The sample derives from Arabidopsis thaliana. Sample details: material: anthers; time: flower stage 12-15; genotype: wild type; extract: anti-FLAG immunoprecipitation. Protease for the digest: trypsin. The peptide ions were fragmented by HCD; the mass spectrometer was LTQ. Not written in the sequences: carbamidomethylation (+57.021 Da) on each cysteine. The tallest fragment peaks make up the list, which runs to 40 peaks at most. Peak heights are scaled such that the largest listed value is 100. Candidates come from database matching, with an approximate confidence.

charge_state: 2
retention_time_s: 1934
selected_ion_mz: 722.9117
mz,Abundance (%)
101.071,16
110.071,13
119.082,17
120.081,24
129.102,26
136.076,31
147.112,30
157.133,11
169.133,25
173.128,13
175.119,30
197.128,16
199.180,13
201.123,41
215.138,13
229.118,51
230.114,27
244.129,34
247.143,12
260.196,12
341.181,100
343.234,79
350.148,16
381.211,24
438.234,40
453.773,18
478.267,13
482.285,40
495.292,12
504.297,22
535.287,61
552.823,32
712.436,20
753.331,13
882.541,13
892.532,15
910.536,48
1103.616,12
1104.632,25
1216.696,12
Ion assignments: 244.129 y2; 341.181 y3; 438.234 y4; 535.287 y5; 1103.616 y10; 1216.696 y11; 229.118 b2; 712.436 b6; 910.536 b8; 504.297 b9^2+; 1104.632 b10; 552.823 b10^2+; 495.292 b9-H2O^2+; 201.123 a2; 882.541 a8; 197.128 int IT-H2O; 215.138 int IT; 101.071 imm Q
ID: VEITLRPTPPPPQ (very high)
Elemental formula: C66H109N17O19; Monoisotopic mass: 1443.8086 Da; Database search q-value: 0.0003; Specificity: one end was not made by the enzyme